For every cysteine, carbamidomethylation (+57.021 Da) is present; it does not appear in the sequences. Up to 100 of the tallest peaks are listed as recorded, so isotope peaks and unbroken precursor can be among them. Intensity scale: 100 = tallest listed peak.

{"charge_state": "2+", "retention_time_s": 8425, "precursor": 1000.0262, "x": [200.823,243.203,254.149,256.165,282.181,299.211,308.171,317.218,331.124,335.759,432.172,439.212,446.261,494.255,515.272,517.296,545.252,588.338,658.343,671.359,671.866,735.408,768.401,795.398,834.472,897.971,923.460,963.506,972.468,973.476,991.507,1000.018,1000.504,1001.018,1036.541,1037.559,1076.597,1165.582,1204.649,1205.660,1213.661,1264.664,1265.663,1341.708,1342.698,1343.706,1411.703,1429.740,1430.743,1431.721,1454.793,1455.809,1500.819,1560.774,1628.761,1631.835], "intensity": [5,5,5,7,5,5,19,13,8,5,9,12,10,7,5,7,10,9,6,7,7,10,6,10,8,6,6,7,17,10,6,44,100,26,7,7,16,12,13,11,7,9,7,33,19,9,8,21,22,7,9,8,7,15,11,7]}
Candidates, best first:
* TSQDLIHQLEVFAAEGLK - very strong, 99%
Chemical formula: C89H143N23O29; Calculated monoisotopic mass: 1998.0422 Da; Bonds covered: 12 of 17; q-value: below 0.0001; From protein: Alpha-catulin (CTNNAL1, Q9UBT7); Precursor neutral mass: 1998.038 Da
Interpreted peaks: 1341.708 is y(12); 1076.597 is y(10); 317.218 is y(3); 1204.649 is y(11); 1165.582 is b(10); 1205.660 is y(11) M+1; 795.398 is b(7); 446.261 is y(4); 545.252 is b(5); 735.408 is y(7); 1454.793 is y(13); 432.172 is b(4); 588.338 is y(6); 1264.664 is b(11); 331.124 is internal-SQD; 834.472 is y(8); 1411.703 is b(12); 517.296 is y(5); 963.506 is y(9); 1036.541 is b(9); 1265.663 is b(11) M+1; 671.359 is y(12)²⁺; 671.866 is y(12)²⁺ M+1; 991.507 is prec-NH3²⁺; 923.460 is b(8); 768.401 is b(14)-H2O²⁺; 658.343 is b(6)
Likely also present: VAHMMPDILLALTDDMGR (2+, m/z 999.99): 308.171 is b(3); 439.212 is b(4); 1429.740 is y(13); 1560.774 is y(14)

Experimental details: Sample species: Homo sapiens. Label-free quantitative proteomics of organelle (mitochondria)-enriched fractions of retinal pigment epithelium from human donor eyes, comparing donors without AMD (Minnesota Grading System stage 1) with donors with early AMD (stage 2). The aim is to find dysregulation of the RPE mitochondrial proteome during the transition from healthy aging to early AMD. The proteins underwent trypsin digestion. Spectrometer: Orbitrap Fusion Lumos.